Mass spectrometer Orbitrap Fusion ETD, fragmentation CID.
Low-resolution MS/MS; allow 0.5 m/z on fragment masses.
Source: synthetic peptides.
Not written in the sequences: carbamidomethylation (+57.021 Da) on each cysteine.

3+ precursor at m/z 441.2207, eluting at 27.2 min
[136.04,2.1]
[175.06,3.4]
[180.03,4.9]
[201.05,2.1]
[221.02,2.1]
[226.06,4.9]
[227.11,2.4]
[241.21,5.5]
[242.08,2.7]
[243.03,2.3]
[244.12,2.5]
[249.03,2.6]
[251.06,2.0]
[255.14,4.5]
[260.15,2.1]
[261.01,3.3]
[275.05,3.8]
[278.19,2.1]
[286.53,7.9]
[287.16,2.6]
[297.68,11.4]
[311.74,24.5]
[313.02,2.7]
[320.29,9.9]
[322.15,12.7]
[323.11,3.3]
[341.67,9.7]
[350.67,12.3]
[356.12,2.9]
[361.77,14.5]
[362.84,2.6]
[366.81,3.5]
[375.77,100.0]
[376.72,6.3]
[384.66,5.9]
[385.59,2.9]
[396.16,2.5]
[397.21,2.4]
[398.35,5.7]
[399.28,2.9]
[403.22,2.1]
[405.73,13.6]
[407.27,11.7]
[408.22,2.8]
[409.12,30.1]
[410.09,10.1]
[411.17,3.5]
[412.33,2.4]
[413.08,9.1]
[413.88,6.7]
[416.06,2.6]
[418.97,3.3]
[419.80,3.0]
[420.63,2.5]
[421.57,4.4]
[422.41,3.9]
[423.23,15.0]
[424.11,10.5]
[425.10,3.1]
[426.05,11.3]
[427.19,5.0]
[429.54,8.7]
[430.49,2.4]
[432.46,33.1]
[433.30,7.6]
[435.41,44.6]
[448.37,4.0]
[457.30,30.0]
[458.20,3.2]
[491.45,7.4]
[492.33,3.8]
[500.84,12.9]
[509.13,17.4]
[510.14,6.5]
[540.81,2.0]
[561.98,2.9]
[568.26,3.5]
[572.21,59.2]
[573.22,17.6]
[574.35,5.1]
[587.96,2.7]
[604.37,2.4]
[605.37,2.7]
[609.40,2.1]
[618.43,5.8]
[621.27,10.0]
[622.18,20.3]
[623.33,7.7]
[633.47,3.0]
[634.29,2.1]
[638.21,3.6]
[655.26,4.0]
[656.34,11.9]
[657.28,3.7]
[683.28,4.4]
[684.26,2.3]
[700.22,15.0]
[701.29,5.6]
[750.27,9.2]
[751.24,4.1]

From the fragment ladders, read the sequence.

The precursor ion at m/z 441.2207 carries charge 3+, so its neutral mass is 1320.640 Da.

y ladder, read from the C-terminal end, beginning with water plus a proton (19.018):
y1 175.06: +156.04 = R
y2 322.15: +147.09 = F
y3 409.12: +86.97 = S
y4 572.21: +163.09 = Y
y5 700.22: +128.01 = K/Q
Taking the last y ion from MH+ leaves 621.43 = a gap, left open

With a proton (1.007) as the starting point, the b ladder from the N-terminus reads:
b2 275.05: +274.04 = a gap that may be C(+57.02) + N, or H + H (this step gives no order)
b4 509.13: +234.08 = a gap that may be A + Y, or F + S, or H + P, or M(+15.99) + S (this step gives no order)
b5 622.18: +113.05 = L/I
b6 750.27: +128.09 = K/Q

That gives [274.04][234.08]L(K/Q)YSFR; these steps do not settle the rest. L stands for leucine or isoleucine, which have the same mass.

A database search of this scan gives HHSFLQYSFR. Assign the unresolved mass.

274.04: HH, 274.118 by calculation
234.08: SF, 234.100 by calculation
The whole peptide comes to 1320.636 Da, against 1320.640 measured.

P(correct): 99%
Interpreted peaks: {"b6²⁺": 375.77, "y4": 572.21, "parent-H2O³⁺": 435.41, "y3": 409.12, "b7²⁺": 457.30, "b5²⁺": 311.74, "b5": 622.18, "y4 isotope": 573.22, "b4": 509.13, "y5": 700.22, "b8²⁺": 500.84, "y2": 322.15, "y5²⁺": 350.67, "y6²⁺": 407.27, "y3 isotope": 410.09, "y5-H2O²⁺": 341.67, "b6": 750.27, "b5 isotope": 623.33, "b4 isotope": 510.14, "y5 isotope": 701.29, "b6 isotope": 751.24, "b2": 275.05, "y1": 175.06, "imm Y": 136.04}